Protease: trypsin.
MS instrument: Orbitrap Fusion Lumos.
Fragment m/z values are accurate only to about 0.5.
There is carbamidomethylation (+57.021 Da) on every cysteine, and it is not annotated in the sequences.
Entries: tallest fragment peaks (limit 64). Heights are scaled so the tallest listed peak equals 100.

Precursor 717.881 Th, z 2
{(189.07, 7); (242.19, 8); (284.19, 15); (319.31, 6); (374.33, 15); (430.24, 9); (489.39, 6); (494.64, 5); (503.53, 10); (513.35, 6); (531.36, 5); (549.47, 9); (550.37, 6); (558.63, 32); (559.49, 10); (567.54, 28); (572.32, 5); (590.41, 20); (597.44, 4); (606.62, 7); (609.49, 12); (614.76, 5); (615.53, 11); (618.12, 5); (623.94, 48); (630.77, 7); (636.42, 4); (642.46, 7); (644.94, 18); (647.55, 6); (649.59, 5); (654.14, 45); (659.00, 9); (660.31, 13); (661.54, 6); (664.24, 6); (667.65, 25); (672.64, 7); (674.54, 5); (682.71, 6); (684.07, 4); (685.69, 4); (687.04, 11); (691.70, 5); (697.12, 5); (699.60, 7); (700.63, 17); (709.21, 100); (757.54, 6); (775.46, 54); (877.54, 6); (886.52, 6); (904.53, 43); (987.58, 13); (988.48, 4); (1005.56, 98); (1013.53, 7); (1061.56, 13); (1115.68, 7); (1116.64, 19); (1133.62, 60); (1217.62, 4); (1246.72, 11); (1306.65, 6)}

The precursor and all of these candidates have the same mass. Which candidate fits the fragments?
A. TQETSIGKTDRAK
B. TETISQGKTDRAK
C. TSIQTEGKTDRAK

Option C, TSIQTEGKTDRAK. In terms of matched b and y ions, the counts are 11 for A, 11 for B and 20 for C.

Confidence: very high, 99%
Assignments:
374.33	y3
489.39	y4
590.41	y5
775.46	y7
904.53	y8
1005.56	y9
503.53	y9^2
1133.62	y10
567.54	y10^2
1246.72	y11
623.94	y11^2
667.65	y12^2
189.07	b2
430.24	b4
531.36	b5
660.31	b6
1061.56	b10
1217.62	b11
609.49	b11^2
644.94	b12^2
572.32	y5-H2O
757.54	y7-H2O
886.52	y8-H2O
987.58	y9-H2O
1115.68	y10-H2O
1116.64	y10-NH3
284.19	b3-H2O
513.35	b5-H2O
642.46	b6-H2O
709.21	precursor-H2O^2